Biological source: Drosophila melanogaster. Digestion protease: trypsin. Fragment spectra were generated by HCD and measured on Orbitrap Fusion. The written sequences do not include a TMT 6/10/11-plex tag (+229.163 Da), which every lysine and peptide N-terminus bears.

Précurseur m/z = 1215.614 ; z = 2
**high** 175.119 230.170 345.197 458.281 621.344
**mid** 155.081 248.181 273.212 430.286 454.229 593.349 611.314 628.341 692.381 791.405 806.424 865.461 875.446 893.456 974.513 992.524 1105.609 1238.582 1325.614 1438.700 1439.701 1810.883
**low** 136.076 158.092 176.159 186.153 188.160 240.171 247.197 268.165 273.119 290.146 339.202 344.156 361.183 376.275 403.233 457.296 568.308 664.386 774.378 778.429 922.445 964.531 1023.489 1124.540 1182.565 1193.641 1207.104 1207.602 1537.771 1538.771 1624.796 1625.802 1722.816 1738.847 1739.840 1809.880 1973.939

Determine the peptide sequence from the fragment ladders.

The neutral mass of the precursor (m/z 1215.614, 2+) is 2429.213 Da.

y ions in order from the C-terminus, measured from water plus a proton (19.018):
y1 175.119: +156.101 = R
y2 290.146: +115.027 = D
y3 361.183: +71.037 = A
y? 628.341: +267.158 = a gap, not read here
y? 791.405: +163.064 = Y
y? 922.445: +131.040 = M
y? 1023.489: +101.044 = T
y? 1124.540: +101.051 = T
y? 1238.582: +114.042 = a gap consistent with N, or G + G
y? 1325.614: +87.032 = S
y? 1438.700: +113.086 = L/I
y? 1537.771: +99.071 = V
y? 1624.796: +87.025 = S
y? 1738.847: +114.051 = N
y? 1809.880: +71.033 = A
From the last y ion to the intact peptide (MH+): 620.34 = a gap, not read here

In the b series, reading runs from the N-terminus and begins at a proton (1.007):
b1 345.197: +344.190 = D with the terminal +229.16
b2 458.281: +113.084 = L/I
b3 621.344: +163.063 = Y
b4 692.381: +71.037 = A
b5 806.424: +114.043 = N
b6 893.456: +87.032 = S
b7 992.524: +99.068 = V
b8 1105.609: +113.085 = L/I

Sequence with mass gaps: DLYANSVLS<114.042>TTMY<267.158>ADR. Leu and Ile weigh the same, so both are written L.

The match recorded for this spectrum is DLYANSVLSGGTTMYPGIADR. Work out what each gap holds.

114.042 = GG (calculated 114.043)
267.158 = PGI (calculated 267.158)
Its calculated mass is 2429.210 Da, and the precursor gives 2429.213.

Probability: 99%
Fragment ions:
175.119 y1
290.146 y2
361.183 y3
628.341 y6
791.405 y7
922.445 y8
1023.489 y9
1124.540 y10
1238.582 y12
1325.614 y13
1438.700 y14
1537.771 y15
1624.796 y16
1738.847 y17
1809.880 y18
345.197 b1
458.281 b2
621.344 b3
692.381 b4
806.424 b5
893.456 b6
992.524 b7
1105.609 b8
158.092 y1-NH3
273.119 y2-NH3
344.156 y3-NH3
611.314 y6-NH3
774.378 y7-NH3
875.446 b6-H2O
974.513 b7-H2O
430.286 a2
593.349 a3
664.386 a4
778.429 a5
865.461 a6
964.531 a7
1207.104 prec-NH3(2+)
155.081 int(PG)
268.165 int(PGI)
339.202 int(PGIA)
454.229 int(PGIAD)
136.076 Imm-Y
230.170 whole tag
1207.602 prec-NH3(2+) 13C
1439.701 y14 13C
1538.771 y15 13C
1625.802 y16 13C
1739.840 y17 13C
1810.883 y18 13C